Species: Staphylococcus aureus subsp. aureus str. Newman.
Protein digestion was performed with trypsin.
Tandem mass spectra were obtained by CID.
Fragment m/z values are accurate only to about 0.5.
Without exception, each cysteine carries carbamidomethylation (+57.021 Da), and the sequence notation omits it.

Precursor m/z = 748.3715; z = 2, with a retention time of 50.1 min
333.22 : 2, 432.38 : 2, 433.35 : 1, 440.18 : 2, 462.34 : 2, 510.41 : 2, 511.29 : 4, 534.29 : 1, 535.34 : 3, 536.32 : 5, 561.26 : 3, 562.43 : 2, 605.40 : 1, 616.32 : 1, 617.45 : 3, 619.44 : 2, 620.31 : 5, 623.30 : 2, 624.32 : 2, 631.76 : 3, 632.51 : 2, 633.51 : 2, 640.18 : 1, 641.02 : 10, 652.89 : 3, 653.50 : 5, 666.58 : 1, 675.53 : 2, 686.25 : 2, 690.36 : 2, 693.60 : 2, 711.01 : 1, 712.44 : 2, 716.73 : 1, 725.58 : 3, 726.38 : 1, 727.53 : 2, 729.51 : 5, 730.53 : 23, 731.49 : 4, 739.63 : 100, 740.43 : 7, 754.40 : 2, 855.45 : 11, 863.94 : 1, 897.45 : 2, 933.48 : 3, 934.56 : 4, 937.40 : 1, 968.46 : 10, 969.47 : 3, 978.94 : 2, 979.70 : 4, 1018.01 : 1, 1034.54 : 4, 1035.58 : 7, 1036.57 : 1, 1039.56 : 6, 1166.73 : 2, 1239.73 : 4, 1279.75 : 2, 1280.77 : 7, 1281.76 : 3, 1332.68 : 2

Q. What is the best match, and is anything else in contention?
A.
1. QQSLAITHCYFK 0.99

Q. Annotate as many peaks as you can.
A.
b5-NH3 511.29
y4 617.45
y10(2+) 620.31
b7-NH3 725.58
precursor-H2O(2+) 739.63
y6 855.45
y7 968.46
y7 iso1 969.47
y10 1239.73

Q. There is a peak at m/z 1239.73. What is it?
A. You are looking at y10 at m/z 1239.73, which corresponds to the last 10 residues (SLAITHCYFK), charge 1+.